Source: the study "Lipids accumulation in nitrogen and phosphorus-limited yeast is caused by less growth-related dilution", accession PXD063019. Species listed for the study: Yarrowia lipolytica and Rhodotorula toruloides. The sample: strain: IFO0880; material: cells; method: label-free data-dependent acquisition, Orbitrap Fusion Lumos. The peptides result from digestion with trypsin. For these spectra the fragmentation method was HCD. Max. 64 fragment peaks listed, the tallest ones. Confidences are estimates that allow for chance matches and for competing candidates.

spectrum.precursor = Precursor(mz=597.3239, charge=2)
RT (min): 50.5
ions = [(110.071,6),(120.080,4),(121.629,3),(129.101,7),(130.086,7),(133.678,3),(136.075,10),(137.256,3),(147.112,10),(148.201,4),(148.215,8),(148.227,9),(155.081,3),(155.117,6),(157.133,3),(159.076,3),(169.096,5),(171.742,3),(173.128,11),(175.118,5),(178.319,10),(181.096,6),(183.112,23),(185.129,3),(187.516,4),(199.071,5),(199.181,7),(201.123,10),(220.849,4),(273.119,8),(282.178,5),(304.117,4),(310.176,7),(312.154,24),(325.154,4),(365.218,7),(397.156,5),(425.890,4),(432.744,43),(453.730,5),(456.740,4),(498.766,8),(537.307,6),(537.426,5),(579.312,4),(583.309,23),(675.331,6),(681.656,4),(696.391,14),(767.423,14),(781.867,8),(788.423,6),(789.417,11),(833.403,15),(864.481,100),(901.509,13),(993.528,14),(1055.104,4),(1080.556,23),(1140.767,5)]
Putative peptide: LSEPALSSVYK
Posterior probability: 99%
Modified residues: none
Monoisotopic mass: 1192.6340 Da
Mass error: -0.6 ppm
Bond coverage: 8 of 10
From protein: Phosphotransferase family protein (FGENESH: predicted gene_3.579, A0A0K3CCB8)
Residues: 169-179
Taxon: Rhodotorula toruloides
Neutral mass: 1192.633 Da
Matched peaks: 129.101 y_1-H2O+, 130.086 y_1-NH3+, 136.075 Imm-Y, 147.112 y_1+, 157.133 int(AL-CO), 169.096 int(PA), 173.128 a_2+, 183.112 b_2-H2O+, 185.129 int(AL), 201.123 b_2+, 310.176 y_2+, 312.154 b_3-H2O+, 432.744 y_8++, 583.309 y_5+, 696.391 y_6+, 767.423 y_7+, 864.481 y_8+, 993.528 y_9+, 1080.556 y_10+